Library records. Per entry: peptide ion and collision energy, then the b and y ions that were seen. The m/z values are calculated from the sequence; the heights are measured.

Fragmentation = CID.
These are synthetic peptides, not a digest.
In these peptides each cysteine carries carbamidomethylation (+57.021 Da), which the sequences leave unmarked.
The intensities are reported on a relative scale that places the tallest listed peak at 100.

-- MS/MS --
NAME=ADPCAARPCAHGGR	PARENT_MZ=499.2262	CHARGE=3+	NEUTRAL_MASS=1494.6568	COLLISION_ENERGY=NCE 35
质荷比 相对强度 归属
175.119 0.5 y1
187.071 7.4 b2
213.614 0.3 y4++
232.140 1.5 y2
249.133 0.1 y5++
284.124 0.2 b3
289.162 0.4 y3
329.148 0.9 y6++
371.669 2.4 b7++
377.674 1.4 y7++
420.195 0.6 b8++
426.221 1.3 y4
444.155 2.1 b4
455.725 4.6 y8++
491.243 11.8 y9++
500.210 0.3 b9++
515.192 2.3 b5
526.762 14.7 y10++
535.729 0.3 b10++
586.229 3.0 b6
604.258 2.1 b11++
606.777 5.2 y11++
632.769 2.1 b12++
655.304 100.0 y12++
657.289 1.8 y6
661.280 0.6 b13++
742.330 0.6 b7
754.341 3.0 y7
839.383 0.1 b8
981.480 0.1 y9
999.414 0.1 b9
1070.451 0.2 b10

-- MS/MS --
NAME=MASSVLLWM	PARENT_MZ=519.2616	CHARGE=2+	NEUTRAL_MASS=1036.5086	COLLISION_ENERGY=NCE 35
质荷比 相对强度 归属
150.058 9.6 y1
203.085 1.3 b2
290.117 1.6 b3
336.138 100.0 y2
377.149 5.4 b4
449.222 77.0 y3
476.217 60.8 b5
562.306 59.1 y4
589.301 64.5 b6
661.374 6.8 y5
702.385 95.2 b7
748.406 3.2 y6
835.438 0.8 y7
888.465 66.6 b8
906.475 2.3 y8

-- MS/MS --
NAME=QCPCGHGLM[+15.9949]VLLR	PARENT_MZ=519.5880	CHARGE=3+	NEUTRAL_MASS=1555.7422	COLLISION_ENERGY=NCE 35
质荷比 相对强度 归属
175.119 1.6 y1
201.147 0.3 y3++
250.681 0.4 y4++
288.203 2.9 y2
289.096 5.2 b2
324.199 1.8 y5++
370.634 1.7 b6++
380.741 0.5 y6++
386.149 1.5 b3
399.145 0.4 b7++
401.287 3.1 y3
409.252 1.7 y7++
455.687 2.0 b8++
477.781 1.3 y8++
500.355 11.8 y4
506.292 23.7 y9++
529.204 1.3 b9++
546.180 0.3 b4
578.738 0.5 b10++
586.307 4.9 y10++
603.201 2.9 b5
634.834 100.0 y11++
635.280 100.0 b11++
647.391 4.7 y5
691.823 0.5 b12++
714.849 1.6 y12++
740.260 0.6 b6
760.475 0.8 y6
797.282 0.3 b7
817.496 2.6 y7
910.366 0.7 b8
954.555 0.1 y8
1011.577 0.3 y9

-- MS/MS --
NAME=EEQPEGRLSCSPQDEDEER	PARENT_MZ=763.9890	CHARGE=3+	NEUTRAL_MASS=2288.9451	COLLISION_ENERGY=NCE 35
质荷比 相对强度 归属
259.092 1.0 b2
304.162 1.2 y2
339.140 0.1 y5++
387.151 2.5 b3
433.204 1.6 y3
470.230 0.3 b8++
484.204 0.2 b4
509.210 20.0 y8++
513.746 0.2 b9++
548.231 3.1 y4
552.726 9.2 y9++
593.761 0.7 b10++
613.246 0.3 b5
632.741 6.7 y10++
637.278 2.6 b11++
670.268 0.1 b6
676.257 5.5 y11++
677.274 3.8 y5
685.804 1.1 b12++
732.799 5.4 y12++
749.833 1.4 b13++
792.301 8.1 y6
807.347 1.2 b14++
810.850 1.7 y13++
826.369 0.7 b7
839.360 13.1 y14++
871.868 0.3 b15++
903.882 2.1 y15++
920.359 2.8 y7
929.381 0.8 b16++
939.453 1.2 b8
952.408 100.0 y16++
1016.437 7.4 y17++
1017.412 17.1 y8
1026.485 0.9 b9
1080.958 0.2 y18++
1104.444 6.7 y9
1186.516 0.8 b10
1264.475 2.0 y10
1273.548 1.8 b11
1351.507 0.5 y11

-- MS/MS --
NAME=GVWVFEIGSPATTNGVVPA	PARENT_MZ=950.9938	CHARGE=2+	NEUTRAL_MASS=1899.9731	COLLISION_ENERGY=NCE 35
质荷比 相对强度 归属
286.176 2.9 y3
343.176 1.9 b3
442.245 6.9 b4
442.266 6.9 y5
556.309 2.7 y6
589.313 5.5 b5
657.357 9.9 y7
718.356 17.5 b6
758.404 12.5 y8
829.441 9.7 y9
831.440 48.7 b7
888.461 13.9 b8
926.494 40.3 y10
975.493 22.6 b9
1013.526 9.1 y11
1070.548 34.8 y12
1072.546 2.9 b10
1143.583 4.3 b11
1183.632 12.7 y13
1244.631 6.5 b12
1312.674 3.7 y14
1345.679 4.2 b13
1459.722 8.2 b14
1459.743 8.2 y15
1516.743 0.5 b15
1558.811 0.8 y16
1615.812 11.4 b16
1714.880 100.0 b17